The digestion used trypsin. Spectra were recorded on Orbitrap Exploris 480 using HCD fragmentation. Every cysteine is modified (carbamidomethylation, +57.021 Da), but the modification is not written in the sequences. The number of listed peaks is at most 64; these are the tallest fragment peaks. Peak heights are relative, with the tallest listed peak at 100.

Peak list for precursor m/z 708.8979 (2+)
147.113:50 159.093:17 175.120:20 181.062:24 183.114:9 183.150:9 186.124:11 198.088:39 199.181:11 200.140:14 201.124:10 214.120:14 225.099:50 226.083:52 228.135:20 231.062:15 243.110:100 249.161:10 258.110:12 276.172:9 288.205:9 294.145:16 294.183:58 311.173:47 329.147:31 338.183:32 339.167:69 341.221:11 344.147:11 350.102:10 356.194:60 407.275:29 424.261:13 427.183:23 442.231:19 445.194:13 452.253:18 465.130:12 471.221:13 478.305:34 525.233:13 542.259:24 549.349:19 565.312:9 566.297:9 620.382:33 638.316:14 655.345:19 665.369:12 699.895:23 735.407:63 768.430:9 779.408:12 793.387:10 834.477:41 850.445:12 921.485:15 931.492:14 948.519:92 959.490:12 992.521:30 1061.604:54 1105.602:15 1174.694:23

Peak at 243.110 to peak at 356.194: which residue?
The match is leucine or isoleucine (L/I): gap 113.084, residue mass 113.084.

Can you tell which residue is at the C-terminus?
K, lysine.

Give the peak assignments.
147.113: y1 | 294.183: y2 | 478.305: y4 | 620.382: y6 | 735.407: y7 | 834.477: y8 | 948.519: y9 | 1061.604: y10 | 1174.694: y11 | 243.110: b2 | 356.194: b3 | 276.172: y2-H2O | 931.492: y9-NH3 | 225.099: b2-H2O | 226.083: b2-NH3 | 338.183: b3-H2O | 339.167: b3-NH3 | 452.253: b4-NH3 | 565.312: b5-H2O | 566.297: b5-NH3 | 665.369: b6-NH3 | 779.408: b7-H2O | 850.445: b8-H2O | 921.485: b9-H2O | 992.521: b10-H2O | 1105.602: b11-H2O | 699.895: p-H2O^2 | 186.124: NV-CO internal | 200.140: NL-CO internal | 214.120: NV internal | 228.135: NL internal | 258.110: DAA internal | 329.147: NVD internal | 341.221: NLL internal | 442.231: LNVD internal

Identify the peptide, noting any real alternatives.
{"QNLLNVDAAALFK": 0.99}

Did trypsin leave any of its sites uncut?
No site was missed.